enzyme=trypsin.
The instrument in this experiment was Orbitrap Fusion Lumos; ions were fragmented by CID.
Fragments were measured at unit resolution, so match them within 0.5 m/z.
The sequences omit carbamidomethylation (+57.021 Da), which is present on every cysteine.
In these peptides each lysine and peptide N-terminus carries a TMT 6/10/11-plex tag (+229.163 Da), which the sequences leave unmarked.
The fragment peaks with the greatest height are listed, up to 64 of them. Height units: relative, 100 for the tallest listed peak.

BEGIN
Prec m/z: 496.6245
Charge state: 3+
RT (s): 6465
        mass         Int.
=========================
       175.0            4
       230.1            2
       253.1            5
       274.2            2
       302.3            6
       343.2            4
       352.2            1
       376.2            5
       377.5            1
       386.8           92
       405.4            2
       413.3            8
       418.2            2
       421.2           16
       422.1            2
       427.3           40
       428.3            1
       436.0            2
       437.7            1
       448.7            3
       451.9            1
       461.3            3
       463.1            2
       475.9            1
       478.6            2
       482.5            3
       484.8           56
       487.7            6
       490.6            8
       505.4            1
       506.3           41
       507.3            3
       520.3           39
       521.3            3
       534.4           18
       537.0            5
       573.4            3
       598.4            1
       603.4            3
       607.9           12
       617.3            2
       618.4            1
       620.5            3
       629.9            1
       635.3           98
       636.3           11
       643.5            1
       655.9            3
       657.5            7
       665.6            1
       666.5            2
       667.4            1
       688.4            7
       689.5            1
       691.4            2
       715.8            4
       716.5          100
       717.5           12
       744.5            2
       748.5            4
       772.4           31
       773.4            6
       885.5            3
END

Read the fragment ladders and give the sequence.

The precursor sits at m/z 496.6245 with charge 3+, so the neutral mass is 1486.852 Da.

The y series goes from the C-terminus, and its starting value is water plus a proton (19.018):
y1 175.0: +156.0 = R
y2 274.2: +99.2 = V
y3 421.2: +147.0 = F
y4 520.3: +99.1 = V
y5 635.3: +115.0 = D
y6 772.4: +137.1 = H
y7 885.5: +113.1 = L/I
Step from the final y ion to the whole peptide (MH+): 602.4 = an open gap

Reading from the N-terminal end, the b series starts at a proton (1.007):
b1 343.2: +342.2 = L/I with the terminal +229.16
b2 506.3: +163.1 = Y
b3 603.4: +97.1 = P
b4 716.5: +113.1 = L/I

It matches IYPLHDVFVR, which is 1486.850 Da by calculation. These steps cannot tell L from I.

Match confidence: high
Interpreted peaks: y1 (175.0), y2 (274.2), b1 (343.2), y6++ (386.8), y3 (421.2), y3 isotope (422.1), b5++ (427.3), b6++ (484.8), b2 (506.3), b2 isotope (507.3), y4 (520.3), y4 isotope (521.3), b7++ (534.4), y9++ (573.4), b3 (603.4), b8++ (607.9), y5 (635.3), y5 isotope (636.3), b9++ (657.5), a4 (688.4), b4 (716.5), b4 isotope (717.5), y6 (772.4), y6 isotope (773.4), y7 (885.5)